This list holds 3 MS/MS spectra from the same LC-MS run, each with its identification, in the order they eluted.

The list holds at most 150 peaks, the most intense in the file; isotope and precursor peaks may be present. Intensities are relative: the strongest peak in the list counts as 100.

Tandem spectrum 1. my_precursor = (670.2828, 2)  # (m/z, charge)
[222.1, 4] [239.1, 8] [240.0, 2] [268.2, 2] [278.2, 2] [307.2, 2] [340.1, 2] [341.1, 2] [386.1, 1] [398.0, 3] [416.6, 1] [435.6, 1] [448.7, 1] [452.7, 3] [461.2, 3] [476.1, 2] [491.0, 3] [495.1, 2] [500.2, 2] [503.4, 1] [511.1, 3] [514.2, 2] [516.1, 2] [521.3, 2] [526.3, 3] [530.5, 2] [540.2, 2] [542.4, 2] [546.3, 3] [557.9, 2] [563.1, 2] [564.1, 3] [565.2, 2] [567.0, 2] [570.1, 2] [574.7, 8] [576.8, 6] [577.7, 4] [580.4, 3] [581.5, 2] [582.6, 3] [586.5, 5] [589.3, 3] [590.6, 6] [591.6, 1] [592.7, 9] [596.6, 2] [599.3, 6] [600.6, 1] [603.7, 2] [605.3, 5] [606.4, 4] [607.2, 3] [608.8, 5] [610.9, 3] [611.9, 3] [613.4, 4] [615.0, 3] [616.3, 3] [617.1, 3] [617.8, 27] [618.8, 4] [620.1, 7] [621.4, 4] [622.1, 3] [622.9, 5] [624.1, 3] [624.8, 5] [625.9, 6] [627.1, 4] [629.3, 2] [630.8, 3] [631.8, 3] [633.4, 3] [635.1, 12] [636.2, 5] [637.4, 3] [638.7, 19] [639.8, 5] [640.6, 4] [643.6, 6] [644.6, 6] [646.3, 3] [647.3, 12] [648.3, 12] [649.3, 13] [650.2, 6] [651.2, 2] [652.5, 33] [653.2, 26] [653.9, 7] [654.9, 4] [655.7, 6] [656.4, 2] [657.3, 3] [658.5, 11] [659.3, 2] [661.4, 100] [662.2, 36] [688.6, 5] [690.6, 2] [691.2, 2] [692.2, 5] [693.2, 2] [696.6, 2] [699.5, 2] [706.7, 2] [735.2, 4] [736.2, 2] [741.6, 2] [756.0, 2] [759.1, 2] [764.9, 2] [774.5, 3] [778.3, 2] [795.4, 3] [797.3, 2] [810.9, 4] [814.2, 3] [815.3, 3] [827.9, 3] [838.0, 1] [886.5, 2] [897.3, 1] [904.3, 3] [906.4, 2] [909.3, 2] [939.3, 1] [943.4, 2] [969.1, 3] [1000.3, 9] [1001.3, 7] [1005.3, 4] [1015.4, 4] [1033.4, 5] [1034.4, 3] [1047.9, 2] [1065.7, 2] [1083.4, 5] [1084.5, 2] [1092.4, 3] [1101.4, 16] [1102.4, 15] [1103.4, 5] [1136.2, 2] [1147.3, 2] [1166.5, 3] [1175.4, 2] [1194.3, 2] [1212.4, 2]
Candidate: THTGEQSYEC[+57.0215]K, high
Bonds covered: 7 of 10
Peak labels: 239.1 [b2]; 307.2 [y2]; 526.3 [b5]; 599.3 [y4]; 661.4 [precursor-H2O 2+]; 814.2 [y6]; 904.3 [b8]; 943.4 [y7]; 1000.3 [y8]; 1001.3 [y8 13C]; 1015.4 [b9-H2O]; 1033.4 [b9]; 1034.4 [b9 13C]; 1083.4 [y9-H2O]; 1101.4 [y9]

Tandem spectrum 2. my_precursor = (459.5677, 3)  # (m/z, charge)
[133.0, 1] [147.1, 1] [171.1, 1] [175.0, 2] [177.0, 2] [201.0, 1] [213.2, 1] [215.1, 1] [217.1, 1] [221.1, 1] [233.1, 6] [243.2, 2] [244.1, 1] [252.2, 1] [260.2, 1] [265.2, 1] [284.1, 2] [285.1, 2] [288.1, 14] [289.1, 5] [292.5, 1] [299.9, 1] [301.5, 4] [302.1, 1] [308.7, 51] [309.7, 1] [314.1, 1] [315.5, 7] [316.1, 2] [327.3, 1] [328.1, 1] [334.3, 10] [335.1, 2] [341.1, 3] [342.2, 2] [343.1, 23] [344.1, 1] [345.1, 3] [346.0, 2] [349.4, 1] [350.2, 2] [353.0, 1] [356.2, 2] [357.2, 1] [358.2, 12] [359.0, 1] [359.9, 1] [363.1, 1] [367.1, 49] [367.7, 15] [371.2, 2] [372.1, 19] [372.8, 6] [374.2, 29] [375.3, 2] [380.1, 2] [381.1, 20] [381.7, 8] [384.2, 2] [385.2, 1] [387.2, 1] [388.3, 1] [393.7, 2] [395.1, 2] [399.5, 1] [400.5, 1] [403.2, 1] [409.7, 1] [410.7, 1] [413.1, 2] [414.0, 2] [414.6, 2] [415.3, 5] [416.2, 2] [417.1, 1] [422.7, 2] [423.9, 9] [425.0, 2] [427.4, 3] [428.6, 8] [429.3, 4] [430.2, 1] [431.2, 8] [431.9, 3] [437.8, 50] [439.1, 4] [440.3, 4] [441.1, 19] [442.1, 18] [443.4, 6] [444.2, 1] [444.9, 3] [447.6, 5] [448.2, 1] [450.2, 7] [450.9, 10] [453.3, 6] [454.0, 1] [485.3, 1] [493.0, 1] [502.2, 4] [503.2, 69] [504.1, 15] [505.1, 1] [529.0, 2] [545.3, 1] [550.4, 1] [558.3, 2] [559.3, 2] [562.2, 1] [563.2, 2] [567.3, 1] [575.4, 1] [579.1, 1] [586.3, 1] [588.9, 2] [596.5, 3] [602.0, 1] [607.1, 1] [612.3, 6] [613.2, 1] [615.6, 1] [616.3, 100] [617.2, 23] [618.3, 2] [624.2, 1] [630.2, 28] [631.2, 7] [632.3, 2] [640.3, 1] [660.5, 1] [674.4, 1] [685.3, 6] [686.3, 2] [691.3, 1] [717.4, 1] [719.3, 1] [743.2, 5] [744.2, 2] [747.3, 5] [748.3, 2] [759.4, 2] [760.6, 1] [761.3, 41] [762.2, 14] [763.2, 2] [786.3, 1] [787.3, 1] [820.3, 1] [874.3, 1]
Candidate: IHYDTMIENLK, high
Bonds covered: 4 of 10
Peak labels: 233.1 [b2-H2O]; 308.7 [y5 2+]; 356.2 [y3-H2O]; 372.1 [b6-H2O 2+]; 374.2 [y3]; 375.3 [y3 13C]; 381.1 [b6 2+]; 437.8 [b7 2+]; 502.2 [b8 2+]; 503.2 [y4]; 504.1 [y4 13C]; 612.3 [b5-H2O]; 613.2 [b5-H2O 13C]; 616.3 [y5]; 617.2 [y5 13C]; 630.2 [b5]; 631.2 [b5 13C]; 743.2 [b6-H2O]; 744.2 [b6-H2O 13C]; 747.3 [y6]; 748.3 [y6 13C]; 761.3 [b6]; 762.2 [b6 13C]

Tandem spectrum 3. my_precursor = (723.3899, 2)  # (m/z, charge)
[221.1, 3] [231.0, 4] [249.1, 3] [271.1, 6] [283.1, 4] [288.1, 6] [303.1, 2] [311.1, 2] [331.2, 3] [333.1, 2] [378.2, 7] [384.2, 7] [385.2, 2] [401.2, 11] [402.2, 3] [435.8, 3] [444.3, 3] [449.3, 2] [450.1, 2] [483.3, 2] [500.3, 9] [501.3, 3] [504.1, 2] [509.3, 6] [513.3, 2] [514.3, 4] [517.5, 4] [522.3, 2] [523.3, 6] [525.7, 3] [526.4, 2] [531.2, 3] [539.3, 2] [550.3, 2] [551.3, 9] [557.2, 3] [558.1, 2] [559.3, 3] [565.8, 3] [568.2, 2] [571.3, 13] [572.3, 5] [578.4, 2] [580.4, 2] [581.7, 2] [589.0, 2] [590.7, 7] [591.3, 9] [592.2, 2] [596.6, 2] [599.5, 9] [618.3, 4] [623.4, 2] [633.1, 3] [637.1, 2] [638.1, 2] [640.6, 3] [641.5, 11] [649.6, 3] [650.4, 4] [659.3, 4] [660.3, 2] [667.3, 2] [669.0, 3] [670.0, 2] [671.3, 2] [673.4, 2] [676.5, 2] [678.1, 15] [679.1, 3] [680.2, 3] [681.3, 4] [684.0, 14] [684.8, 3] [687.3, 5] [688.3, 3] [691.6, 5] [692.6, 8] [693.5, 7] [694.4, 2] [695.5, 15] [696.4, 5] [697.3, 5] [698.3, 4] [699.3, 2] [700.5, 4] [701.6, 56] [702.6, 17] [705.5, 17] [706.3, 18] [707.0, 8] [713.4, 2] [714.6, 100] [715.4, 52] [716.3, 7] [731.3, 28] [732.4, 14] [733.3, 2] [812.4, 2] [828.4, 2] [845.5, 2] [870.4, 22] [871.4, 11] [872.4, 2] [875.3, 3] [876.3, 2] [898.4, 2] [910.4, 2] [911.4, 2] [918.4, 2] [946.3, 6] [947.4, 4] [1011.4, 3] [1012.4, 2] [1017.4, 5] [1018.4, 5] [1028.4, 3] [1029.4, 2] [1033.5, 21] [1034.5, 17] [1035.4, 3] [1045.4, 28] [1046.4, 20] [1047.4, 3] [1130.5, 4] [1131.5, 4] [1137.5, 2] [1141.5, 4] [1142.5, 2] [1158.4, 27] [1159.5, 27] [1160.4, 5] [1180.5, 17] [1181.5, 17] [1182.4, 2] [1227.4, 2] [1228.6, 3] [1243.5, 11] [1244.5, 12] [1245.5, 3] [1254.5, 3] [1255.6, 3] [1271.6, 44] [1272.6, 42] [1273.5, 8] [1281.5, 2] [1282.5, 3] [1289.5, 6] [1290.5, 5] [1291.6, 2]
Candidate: FTFYRC[+57.0215]AVLLR, high
Bonds covered: 7 of 10
Peak labels: 221.1 [a2]; 231.0 [b2-H2O]; 249.1 [b2]; 271.1 [y2-NH3]; 288.1 [y2]; 378.2 [b3-H2O]; 384.2 [y3-NH3]; 385.2 [y3-NH3 13C]; 401.2 [y3]; 402.2 [y3 13C]; 500.3 [y4]; 501.3 [y4 13C]; 531.2 [a4]; 571.3 [y5]; 572.3 [y5 13C]; 599.5 [y9 2+]; 697.3 [b5-H2O]; 714.6 [precursor-H2O 2+]; 715.4 [b5]; 716.3 [b5 13C]; 731.3 [y6]; 732.4 [y6 13C]; 870.4 [y7-NH3]; 871.4 [y7-NH3 13C]; 875.3 [b6]; 876.3 [b6 13C]; 946.3 [b7]; 947.4 [b7 13C]; 1028.4 [b8-NH3]; 1029.4 [b8-NH3 13C]; 1033.5 [y8-NH3]; 1034.5 [y8-NH3 13C]; 1045.4 [b8]; 1046.4 [b8 13C]; 1141.5 [b9-NH3]; 1142.5 [b9-NH3 13C]; 1158.4 [b9]; 1180.5 [y9-NH3]; 1254.5 [b10-NH3]; 1255.6 [b10-NH3 13C]; 1271.6 [b10]; 1272.6 [b10 13C]

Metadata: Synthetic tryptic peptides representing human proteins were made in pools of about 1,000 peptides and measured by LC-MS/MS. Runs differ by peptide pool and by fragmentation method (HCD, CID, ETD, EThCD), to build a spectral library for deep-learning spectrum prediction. Recorded for this sample: run type: standard; material: synthetic tryptic peptide pool. MS instrument: Orbitrap Fusion ETD | fragmentation: CID. Low-resolution MS/MS; allow 0.5 m/z on fragment masses. No biological sample was used; the peptides were synthesised.